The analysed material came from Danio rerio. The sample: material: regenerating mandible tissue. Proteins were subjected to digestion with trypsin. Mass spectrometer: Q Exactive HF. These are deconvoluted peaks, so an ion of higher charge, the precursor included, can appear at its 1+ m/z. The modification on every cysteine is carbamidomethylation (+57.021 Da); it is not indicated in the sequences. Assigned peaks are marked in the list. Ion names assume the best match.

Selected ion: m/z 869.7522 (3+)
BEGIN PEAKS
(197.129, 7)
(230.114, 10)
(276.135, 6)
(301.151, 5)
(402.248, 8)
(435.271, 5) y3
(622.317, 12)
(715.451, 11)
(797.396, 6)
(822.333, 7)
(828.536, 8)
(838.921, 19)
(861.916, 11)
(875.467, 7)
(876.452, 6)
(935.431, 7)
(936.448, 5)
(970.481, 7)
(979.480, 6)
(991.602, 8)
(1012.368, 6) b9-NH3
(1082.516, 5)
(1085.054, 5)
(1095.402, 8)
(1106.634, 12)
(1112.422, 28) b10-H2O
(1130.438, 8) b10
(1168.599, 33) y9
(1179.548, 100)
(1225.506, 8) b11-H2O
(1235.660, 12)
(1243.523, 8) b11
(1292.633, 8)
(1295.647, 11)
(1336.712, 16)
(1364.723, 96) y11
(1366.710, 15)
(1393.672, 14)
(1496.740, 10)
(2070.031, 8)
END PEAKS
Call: QGEHDEFADTIPVSEQEFIFIR
ID confidence: tentative
Neutral mass: 2606.235 Da